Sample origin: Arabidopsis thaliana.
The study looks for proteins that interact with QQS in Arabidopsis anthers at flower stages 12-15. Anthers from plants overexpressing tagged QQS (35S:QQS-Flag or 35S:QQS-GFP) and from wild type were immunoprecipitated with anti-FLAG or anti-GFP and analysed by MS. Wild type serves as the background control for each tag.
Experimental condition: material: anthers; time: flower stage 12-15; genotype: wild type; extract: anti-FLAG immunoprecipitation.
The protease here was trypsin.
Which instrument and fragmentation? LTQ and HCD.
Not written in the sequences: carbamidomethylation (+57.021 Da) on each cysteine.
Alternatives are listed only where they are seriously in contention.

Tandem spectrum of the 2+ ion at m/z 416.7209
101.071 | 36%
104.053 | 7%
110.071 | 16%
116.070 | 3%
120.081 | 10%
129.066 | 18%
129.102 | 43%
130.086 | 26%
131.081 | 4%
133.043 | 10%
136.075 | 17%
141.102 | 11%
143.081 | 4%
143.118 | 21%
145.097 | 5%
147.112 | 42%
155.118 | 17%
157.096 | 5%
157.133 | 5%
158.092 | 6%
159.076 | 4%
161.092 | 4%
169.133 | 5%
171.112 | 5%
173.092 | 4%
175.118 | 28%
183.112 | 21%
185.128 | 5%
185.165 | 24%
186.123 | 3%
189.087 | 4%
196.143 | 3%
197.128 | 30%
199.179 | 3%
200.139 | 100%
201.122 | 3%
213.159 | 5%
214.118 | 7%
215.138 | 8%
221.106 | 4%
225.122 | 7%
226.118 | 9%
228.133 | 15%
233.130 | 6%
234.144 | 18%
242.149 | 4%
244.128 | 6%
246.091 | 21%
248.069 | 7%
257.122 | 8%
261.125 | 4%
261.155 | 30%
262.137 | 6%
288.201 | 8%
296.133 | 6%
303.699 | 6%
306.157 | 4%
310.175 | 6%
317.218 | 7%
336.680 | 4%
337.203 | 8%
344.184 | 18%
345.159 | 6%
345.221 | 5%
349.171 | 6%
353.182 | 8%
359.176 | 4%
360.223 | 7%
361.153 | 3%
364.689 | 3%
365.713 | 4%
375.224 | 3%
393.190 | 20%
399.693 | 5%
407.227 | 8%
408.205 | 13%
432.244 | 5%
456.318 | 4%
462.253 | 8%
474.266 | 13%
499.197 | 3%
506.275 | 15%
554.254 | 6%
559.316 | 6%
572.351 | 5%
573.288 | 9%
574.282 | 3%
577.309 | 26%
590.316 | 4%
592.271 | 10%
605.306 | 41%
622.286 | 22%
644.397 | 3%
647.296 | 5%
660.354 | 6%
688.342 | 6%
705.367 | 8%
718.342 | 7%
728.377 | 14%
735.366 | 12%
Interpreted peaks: 200.139 [a2+], 129.102 [y1-H2O+], 147.112 [y1+], 605.306 [y5+], 261.155 [y2+], 130.086 [y1-NH3+], 228.133 [b2+], 474.266 [y4+], 408.205 [precursor-NH3++], 360.223 [y3+], 104.053 [imm M], 345.159 [internal-MNV], 244.128 [y2-NH3+], 359.176 [b3+]
Likeliest peptide: NIMNVNK (probable)
Chemical formula: C34H61N11O11S | Theoretical neutral mass: 831.4273 Da | Bond coverage: 5 of 6 | From protein: UDP-glucose 6-dehydrogenase 4 (UGD4, Q9FM01) | Position in protein: 448-454 | Order taken from the database: N1-I2